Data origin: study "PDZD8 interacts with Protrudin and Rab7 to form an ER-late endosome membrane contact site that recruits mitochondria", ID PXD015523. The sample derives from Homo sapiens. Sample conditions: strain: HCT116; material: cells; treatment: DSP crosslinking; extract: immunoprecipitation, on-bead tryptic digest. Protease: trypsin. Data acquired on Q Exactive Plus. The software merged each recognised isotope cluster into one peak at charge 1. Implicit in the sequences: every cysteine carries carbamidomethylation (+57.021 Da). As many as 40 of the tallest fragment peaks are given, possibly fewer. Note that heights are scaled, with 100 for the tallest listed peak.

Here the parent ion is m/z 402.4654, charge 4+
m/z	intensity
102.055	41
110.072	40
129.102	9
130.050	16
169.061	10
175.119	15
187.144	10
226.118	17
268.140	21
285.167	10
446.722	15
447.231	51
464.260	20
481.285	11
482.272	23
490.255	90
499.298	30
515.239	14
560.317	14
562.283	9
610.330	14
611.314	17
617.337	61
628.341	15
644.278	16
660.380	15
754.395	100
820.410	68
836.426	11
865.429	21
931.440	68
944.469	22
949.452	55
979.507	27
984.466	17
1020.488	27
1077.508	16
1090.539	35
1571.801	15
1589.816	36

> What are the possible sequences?
QRLTEPQHGLGSQR [firm]

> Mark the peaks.
- 754.395: y7
- 490.255: y9 2+
- 617.337: y6
- 447.231: y4
- 102.055: E immonium
- 110.072: H immonium
- 1090.539: y10-H2O
- 499.298: b4
- 979.507: y9
- 482.272: b4-NH3
- 268.140: b2-NH3
- 865.429: y8-NH3
- 226.118: internal PQ
- 611.314: b5-NH3
- 175.119: y1
- 628.341: b5
- 560.317: y5
- 610.330: b5-H2O
- 836.426: b7-NH3
- 481.285: b4-H2O
- 285.167: b2

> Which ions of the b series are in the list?
b2, b4 and b5.